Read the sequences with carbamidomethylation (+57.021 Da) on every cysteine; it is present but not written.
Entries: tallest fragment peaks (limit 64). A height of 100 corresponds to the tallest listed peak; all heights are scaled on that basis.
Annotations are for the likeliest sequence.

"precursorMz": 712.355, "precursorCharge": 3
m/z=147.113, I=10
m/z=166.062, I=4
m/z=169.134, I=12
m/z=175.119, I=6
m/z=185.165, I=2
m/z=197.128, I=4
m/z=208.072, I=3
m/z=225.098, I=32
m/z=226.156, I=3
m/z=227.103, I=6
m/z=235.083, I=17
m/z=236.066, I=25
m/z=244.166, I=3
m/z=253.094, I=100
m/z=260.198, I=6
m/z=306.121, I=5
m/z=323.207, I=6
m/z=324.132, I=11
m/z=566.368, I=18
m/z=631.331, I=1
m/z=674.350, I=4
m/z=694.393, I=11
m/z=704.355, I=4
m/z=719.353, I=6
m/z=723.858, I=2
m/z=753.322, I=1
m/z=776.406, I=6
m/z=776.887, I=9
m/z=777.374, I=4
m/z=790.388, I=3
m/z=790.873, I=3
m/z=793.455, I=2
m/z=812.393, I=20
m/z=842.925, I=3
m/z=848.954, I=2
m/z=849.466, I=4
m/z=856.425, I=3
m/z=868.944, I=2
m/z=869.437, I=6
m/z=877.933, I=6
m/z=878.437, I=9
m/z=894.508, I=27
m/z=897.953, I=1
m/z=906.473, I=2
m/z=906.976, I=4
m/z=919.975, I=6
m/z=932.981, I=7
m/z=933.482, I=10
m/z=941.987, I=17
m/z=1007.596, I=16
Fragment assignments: 147.113 y1 | 225.098 a2 | 235.083 b2-H2O | 253.094 b2 | 260.198 y2 | 306.121 b3-H2O | 324.132 b3 | 753.322 b7 | 848.954 y15^2 | 897.953 y16-NH3^2 | 906.473 y16^2 | 932.981 y17-H2O^2 | 933.482 y17-NH3^2 | 941.987 y17^2
Peptide candidates: {"DHADSNIVIMLIGNKTDLK plus a calcium ion in place of two protons (+37.947 Da), site not determined": "40%"}
Neutral mass: 2134.043 Da

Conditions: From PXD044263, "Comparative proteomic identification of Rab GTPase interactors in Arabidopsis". organism=Arabidopsis thaliana. Liquid-grown seedling roots treated with NAA; DTSSP crosslinking, microsome solubilisation in CHAPS, anti-GFP magnetic bead co-IP; short SDS-PAGE, in-gel trypsin digestion; C18 nanoLC 60 min gradient, Q Exactive HF, top-12 HCD. Recorded for this sample: strain: Col-0; material: roots; treatment: naphthyl acetic acid; dose: 5 µM; time: 3 days after treatment (17 days growth); medium: 0.3x Murashige and Skoog, 1% sucrose, liquid; extract: anti-GFP co-immunoprecipitation of crosslinked microsomes. Enzyme used for proteolysis: trypsin.